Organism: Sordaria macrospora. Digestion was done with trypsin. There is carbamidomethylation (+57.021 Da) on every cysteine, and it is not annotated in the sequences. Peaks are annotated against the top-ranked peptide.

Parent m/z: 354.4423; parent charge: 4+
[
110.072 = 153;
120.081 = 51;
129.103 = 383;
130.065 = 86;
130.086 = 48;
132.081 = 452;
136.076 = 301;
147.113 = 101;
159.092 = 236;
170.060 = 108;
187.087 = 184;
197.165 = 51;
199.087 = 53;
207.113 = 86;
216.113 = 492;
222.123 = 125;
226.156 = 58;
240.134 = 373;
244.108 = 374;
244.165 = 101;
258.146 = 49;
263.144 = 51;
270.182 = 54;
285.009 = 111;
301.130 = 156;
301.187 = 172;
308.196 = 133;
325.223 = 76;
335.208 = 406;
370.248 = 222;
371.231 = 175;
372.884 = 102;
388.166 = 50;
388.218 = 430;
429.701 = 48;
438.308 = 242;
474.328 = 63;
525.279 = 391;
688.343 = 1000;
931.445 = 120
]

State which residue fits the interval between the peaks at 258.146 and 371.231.
The gap is 113.085, which matches leucine or isoleucine (L/I), residue mass 113.084.

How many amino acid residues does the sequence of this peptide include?
12 residues in total.

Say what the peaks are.
ion	m/z
y1 +K	147.113
y2 +P	244.165
y3 +G	301.187
y4 +S	388.218
y5 +H	525.279
y5^2	263.144
y6 +Y	688.343
y8 +GW	931.445
b2 +EK	258.146
b3 +L	371.231
y1-H2O	129.103
y1-NH3	130.086
y2-H2O	226.156
b2-H2O	240.134
GW-CO internal	216.113
GW internal	244.108
YH internal	301.130
YHS internal	388.166
imm(H)	110.072
imm(Y)	136.076
imm(W)	159.092

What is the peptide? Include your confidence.
EKLIGWYHSGPK [very strong, 99%]